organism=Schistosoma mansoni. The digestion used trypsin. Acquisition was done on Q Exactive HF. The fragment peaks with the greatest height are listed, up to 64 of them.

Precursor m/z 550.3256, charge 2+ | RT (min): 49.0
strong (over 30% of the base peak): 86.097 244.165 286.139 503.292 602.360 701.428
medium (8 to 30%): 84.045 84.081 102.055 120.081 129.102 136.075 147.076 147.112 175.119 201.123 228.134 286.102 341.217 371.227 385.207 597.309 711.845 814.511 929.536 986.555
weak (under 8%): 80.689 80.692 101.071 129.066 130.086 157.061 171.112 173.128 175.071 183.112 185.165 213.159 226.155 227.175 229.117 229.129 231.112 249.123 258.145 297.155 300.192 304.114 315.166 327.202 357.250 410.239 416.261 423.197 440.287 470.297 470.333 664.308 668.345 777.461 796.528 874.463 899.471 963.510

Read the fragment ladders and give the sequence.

From precursor m/z 550.3256 and charge 2+, the neutral mass comes to 1098.637 Da.

From the C-terminus, the y series, with water plus one proton (19.018) as its origin:
y1 175.119: +156.101 = R
y(n) 416.261: +241.142 = maybe L/I + Q; order not shown
y(n) 503.292: +87.031 = S
y(n) 602.360: +99.068 = V
y(n) 701.428: +99.068 = V
y(n) 814.511: +113.083 = L/I
y(n) 929.536: +115.025 = D
y(n) 986.555: +57.019 = G
Between the last y ion and the whole peptide (MH+): 113.09 = L/I

b-ion ladder, read starting at the N-terminus, from a single proton (1.007):
b2 171.112: +170.105 = maybe A + V, or G + L/I; order not shown
b3 286.139: +115.027 = D

Putting the steps together: LGDLVVS(241.142 Da)R. This is not a full sequence. I and L are not distinguished.

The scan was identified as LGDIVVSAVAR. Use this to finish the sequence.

AVA accounts for the 241.142 gap (calc. 241.143).
Whole peptide: calculated 1098.640 Da, measured 1098.637.

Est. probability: 99%
Matched peaks:
ion	m/z
imm. L/I	86.097
b2	171.112
y1	175.119
int. IV-CO	185.165
int. DI-CO	201.123
int. IV	213.159
int. DI	229.117
y2-NH3	229.129
a3	258.145
b3	286.139
int. GDIV	385.207
y4	416.261
y5	503.292
y6	602.360
y7	701.428
y8	814.511
y9	929.536
y10	986.555
Further peaks fit a co-eluting peptide: SSEVNILIPK, charge 2, m/z 550.32; its peaks: y1 147.112, b2 175.071, y2 244.165, b3 304.114, y3 357.250, y4 470.333, y7 796.528